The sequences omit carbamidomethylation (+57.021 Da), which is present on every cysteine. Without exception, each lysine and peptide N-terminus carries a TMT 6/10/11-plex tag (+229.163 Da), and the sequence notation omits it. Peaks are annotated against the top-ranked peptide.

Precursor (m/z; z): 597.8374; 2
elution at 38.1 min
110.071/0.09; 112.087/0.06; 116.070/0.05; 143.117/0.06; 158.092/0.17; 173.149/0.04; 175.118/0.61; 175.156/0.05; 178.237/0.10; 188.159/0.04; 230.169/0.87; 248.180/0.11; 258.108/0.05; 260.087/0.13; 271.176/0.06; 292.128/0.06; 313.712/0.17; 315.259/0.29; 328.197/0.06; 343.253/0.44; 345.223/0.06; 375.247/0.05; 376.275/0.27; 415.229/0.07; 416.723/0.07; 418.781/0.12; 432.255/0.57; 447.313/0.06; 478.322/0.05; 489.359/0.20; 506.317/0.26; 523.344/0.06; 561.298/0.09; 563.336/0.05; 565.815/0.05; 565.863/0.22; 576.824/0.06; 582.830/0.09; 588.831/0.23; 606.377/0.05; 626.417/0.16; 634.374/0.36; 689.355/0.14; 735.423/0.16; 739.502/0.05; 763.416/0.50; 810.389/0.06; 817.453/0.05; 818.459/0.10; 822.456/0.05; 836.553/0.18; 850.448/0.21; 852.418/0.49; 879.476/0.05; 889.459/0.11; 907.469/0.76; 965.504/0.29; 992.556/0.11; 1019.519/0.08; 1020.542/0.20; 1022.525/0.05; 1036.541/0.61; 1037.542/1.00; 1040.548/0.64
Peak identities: 175.12 is y1; 345.22 is y3; 432.26 is y4; 561.30 is y5; 689.36 is y6; 852.42 is y7; 343.25 is b1; 506.32 is b2; 634.37 is b3; 763.42 is b4; 850.45 is b5; 907.47 is b6; 158.09 is y1-NH3; 271.18 is y2-NH3; 328.20 is y3-NH3; 415.23 is y4-NH3; 889.46 is b6-H2O; 315.26 is a1; 478.32 is a2; 606.38 is a3; 735.42 is a4; 822.46 is a5; 879.48 is a6; 588.83 is parent-H2O++; 258.11 is internal QE; 292.13 is internal YQ; 112.09 is Imm-R-NH3; 230.17 is intact tag
Call: LYQESGIR
Match probability: 0.99
Elemental formula: C50[13C]4H88N13[15N]O16 | Monoisotopic mass: 1193.6607 Da | Precursor mass error: -0.4 ppm | Cleavages seen: 7 of 7 | Protein's organism: Felis catus | Order not fixed by the main ion series: none

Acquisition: Sample from Felis catus. Proteins were proteolysed with trypsin. MS instrument: Orbitrap Fusion Lumos.